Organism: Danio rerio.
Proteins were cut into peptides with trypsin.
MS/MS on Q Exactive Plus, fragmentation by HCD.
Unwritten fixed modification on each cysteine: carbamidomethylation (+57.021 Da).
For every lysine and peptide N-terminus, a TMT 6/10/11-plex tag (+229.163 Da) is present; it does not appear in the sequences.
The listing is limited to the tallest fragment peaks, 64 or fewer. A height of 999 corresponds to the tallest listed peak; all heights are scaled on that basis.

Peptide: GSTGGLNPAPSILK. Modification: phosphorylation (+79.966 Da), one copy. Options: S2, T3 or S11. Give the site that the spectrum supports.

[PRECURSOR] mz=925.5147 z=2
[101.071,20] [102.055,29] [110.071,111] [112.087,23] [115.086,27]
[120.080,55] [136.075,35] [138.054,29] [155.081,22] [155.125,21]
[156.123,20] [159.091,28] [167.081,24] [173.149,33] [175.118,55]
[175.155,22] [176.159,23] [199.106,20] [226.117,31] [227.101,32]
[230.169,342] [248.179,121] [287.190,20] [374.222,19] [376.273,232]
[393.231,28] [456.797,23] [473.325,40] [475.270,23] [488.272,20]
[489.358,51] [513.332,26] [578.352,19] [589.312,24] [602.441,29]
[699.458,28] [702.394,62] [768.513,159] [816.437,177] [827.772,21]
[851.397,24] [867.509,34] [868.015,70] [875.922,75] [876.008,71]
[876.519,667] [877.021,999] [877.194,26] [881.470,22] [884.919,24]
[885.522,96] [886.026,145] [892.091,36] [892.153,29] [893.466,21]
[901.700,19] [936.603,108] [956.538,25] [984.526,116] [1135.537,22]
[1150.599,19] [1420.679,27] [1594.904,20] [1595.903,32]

The position is S11, as in GSTGGLNPAPS(+79.97)ILK. The signal assigned to b6 at 702.394, b7 at 816.437 and b9 at 984.526 is compatible with S11 and not with T3. For b6 at 702.394, b7 at 816.437 and b9 at 984.526, S11 gives a match and placement on S2 gives none.

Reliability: 0.99
Explained peaks: 877.021 (parent-H3PO4(2+) M+1); 876.519 (parent-H3PO4(2+)); 230.169 (intact tag); 376.273 (y1); 816.437 (b7); 768.513 (y5-H3PO4); 984.526 (b9); 936.603 (y7-H3PO4); 702.394 (b6); 489.358 (y2); 602.441 (y3); 956.538 (a9); 589.312 (b5); 475.270 (b3); 287.190 (b1); 1150.599 (b11-H3PO4); 374.222 (b2)